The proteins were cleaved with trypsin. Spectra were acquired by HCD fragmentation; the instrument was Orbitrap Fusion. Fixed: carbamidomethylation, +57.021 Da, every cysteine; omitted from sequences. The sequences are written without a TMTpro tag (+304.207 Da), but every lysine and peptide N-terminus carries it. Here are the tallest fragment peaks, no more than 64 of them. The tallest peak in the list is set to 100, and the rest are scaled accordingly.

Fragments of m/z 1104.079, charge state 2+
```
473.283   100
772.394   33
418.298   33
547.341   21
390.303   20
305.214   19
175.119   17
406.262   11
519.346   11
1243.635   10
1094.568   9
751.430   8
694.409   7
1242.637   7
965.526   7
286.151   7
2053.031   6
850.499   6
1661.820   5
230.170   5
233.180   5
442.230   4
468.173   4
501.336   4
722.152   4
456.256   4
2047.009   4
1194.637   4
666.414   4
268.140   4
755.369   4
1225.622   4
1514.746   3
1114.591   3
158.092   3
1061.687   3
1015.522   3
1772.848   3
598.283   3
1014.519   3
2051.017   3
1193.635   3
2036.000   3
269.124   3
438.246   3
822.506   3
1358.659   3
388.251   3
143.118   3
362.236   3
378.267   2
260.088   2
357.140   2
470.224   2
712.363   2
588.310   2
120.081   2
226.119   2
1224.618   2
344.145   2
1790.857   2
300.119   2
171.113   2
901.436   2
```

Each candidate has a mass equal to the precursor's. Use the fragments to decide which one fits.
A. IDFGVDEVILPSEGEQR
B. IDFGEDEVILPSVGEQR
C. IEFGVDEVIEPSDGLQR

C
Looking at matched b and y ions, we get 2 for A, 4 for B and 15 for C.

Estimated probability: 0.99
Fragment annotation: 120.081 -> imm. F, 143.118 -> int. GL-CO, 158.092 -> y1-NH3+, 171.113 -> int. GL, 175.119 -> y1+, 260.088 -> int. SDG, 286.151 -> y2-NH3+, 300.119 -> int. PSD, 305.214 -> tag ion, 344.145 -> int. VDE, 357.140 -> int. PSDG, 390.303 -> a1+, 418.298 -> b1+, 456.256 -> y4-NH3+, 470.224 -> int. PSDGL, 473.283 -> y4+, 519.346 -> a2+, 547.341 -> b2+, 588.310 -> y5+, 598.283 -> int. PSDGLQ, 666.414 -> a3+, 694.409 -> b3+, 751.430 -> b4+, 755.369 -> y7-NH3+, 772.394 -> y7+, 822.506 -> a5+, 850.499 -> b5+, 901.436 -> y8+, 965.526 -> b6+, 1014.519 -> y9+, 1015.522 -> y9+ M+1, 1094.568 -> b7+, 1193.635 -> b8+, 1194.637 -> b8+ M+1, 1224.618 -> y11-H2O+, 1242.637 -> y11+, 1243.635 -> y11+ M+1, 1772.848 -> y16-NH3+